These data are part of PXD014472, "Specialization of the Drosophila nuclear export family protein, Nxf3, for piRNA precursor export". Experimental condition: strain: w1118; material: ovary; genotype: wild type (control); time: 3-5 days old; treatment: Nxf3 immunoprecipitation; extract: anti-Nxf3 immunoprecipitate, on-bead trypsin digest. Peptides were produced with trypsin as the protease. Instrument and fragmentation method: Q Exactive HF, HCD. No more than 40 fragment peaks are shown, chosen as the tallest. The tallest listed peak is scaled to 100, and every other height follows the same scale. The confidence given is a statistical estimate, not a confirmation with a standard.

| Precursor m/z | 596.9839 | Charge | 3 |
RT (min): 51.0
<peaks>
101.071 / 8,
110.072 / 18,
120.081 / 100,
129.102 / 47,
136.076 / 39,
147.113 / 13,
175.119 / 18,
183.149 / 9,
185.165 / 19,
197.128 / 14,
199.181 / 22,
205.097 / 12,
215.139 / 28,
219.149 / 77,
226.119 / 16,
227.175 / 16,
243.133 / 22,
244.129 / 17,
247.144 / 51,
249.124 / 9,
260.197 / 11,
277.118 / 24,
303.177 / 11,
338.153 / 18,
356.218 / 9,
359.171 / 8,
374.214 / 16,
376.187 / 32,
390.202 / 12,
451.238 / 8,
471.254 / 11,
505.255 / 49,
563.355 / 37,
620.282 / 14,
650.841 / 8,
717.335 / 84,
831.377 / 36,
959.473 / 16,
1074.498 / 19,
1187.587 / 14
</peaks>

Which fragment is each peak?
120.081 -> immonium F; 175.119 -> y_1; 199.181 -> internal II-CO; 215.139 -> internal EI-CO; 219.149 -> a_2; 227.175 -> internal II; 243.133 -> internal EI; 244.129 -> internal DK; 247.144 -> b_2; 249.124 -> internal FE-CO; 277.118 -> internal FE; 303.177 -> y_3; 356.218 -> internal EII; 359.171 -> y_7++; 374.214 -> y_4; 376.187 -> b_3; 390.202 -> internal FEI; 471.254 -> internal LDKN; 505.255 -> y_5; 620.282 -> y_6; 650.841 -> y_12++; 717.335 -> y_7; 831.377 -> y_8; 959.473 -> y_9; 1074.498 -> y_10; 1187.587 -> y_11

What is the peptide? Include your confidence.
VFEIILDKNPDMAAGR
Match confidence: very strong, 99%